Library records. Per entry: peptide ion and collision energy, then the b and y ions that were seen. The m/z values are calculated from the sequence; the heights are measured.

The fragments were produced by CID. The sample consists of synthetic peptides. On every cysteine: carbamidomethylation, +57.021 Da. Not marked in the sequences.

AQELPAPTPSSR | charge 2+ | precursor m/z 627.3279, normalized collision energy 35
200.103   70 "b2+";
329.146   120 "b3+";
406.717   30 "y8++";
442.230   270 "b4+";
446.236   70 "y4+";
463.259   20 "y9++";
539.282   10 "b5+";
591.809   10 "y11++";
610.320   90 "b6+";
644.336   140 "y6+";
715.373   20 "y7+";
808.420   50 "b8+";
812.426   999 "y8+";
925.510   60 "y9+";
1054.553   60 "y10+"

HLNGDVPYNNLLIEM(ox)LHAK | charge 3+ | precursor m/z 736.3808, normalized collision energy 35
218.150   20 "y2+";
234.650   10 "y4++";
251.150   170 "b2+";
318.659   20 "b6++";
355.209   110 "y3+";
365.193   30 "b3+";
367.185   60 "b7++";
372.689   10 "y6++";
422.215   20 "b4+";
429.231   50 "y7++";
448.717   20 "b8++";
468.293   80 "y4+";
485.773   130 "y8++";
505.738   60 "b9++";
537.242   170 "b5+";
542.315   40 "y9++";
562.760   539 "b10++";
599.337   80 "y10++";
615.328   230 "y5+";
619.302   999 "b11++";
636.310   779 "b6+";
656.358   120 "y11++";
675.844   230 "b12++";
744.371   340 "y6+";
786.416   380 "y13++";
796.907   70 "b14++";
835.950   240 "y14++";
857.455   849 "y7+";
870.425   80 "b15++";
893.464   50 "y15++";
896.426   140 "b8+";
921.975   360 "y16++";
926.967   40 "b16++";
970.539   979 "y8+";
978.996   949 "y17++";
995.496   490 "b17++";
1010.469   130 "b9+";
1031.015   220 "b18++";
1035.538   140 "y18++";
1083.623   90 "y9+";
1124.512   190 "b10+";
1197.666   40 "y10+";
1237.596   210 "b11+";
1311.709   20 "y11+";
1350.680   70 "b12+";
1463.764   30 "b13+";
1571.825   60 "y13+"

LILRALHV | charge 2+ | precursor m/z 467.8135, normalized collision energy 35
227.175   40 "b2+";
255.145   100 "y2+";
340.259   50 "b3+";
340.745   10 "b6++";
354.729   60 "y6++";
368.229   539 "y3+";
409.274   999 "b7++";
411.271   40 "y7++";
439.266   20 "y4+";
496.361   20 "b4+";
567.398   20 "b5+";
595.367   20 "y5+";
680.482   240 "b6+";
708.452   150 "y6+";
817.541   30 "b7+"

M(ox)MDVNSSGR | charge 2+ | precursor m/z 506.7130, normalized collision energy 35
175.119   61 "y1+";
232.140   41 "y2+";
279.083   163 "b2+";
319.172   92 "y3+";
367.675   10 "y7++";
394.110   173 "b3+";
406.204   153 "y4+";
433.195   31 "y8++";
493.179   999 "b4+";
520.247   377 "y5+";
607.221   92 "b5+";
619.316   275 "y6+";
694.253   51 "b6+";
734.343   500 "y7+";
781.286   10 "b7+";
838.307   31 "b8+";
865.383   51 "y8+"

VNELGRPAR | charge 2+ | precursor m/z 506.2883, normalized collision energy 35
175.119   290 "y1+";
214.119   230 "b2+";
246.156   20 "y2+";
250.159   20 "y4++";
278.669   40 "y5++";
335.188   999 "b6++";
343.161   929 "b3+";
383.714   20 "b7++";
399.733   230 "y7++";
419.233   20 "b8++";
456.245   280 "b4+";
499.310   90 "y4+";
513.267   40 "b5+";
556.331   130 "y5+";
669.368   519 "b6+";
766.421   20 "b7+";
798.458   60 "y7+";
837.458   450 "b8+";
912.501   10 "y8+"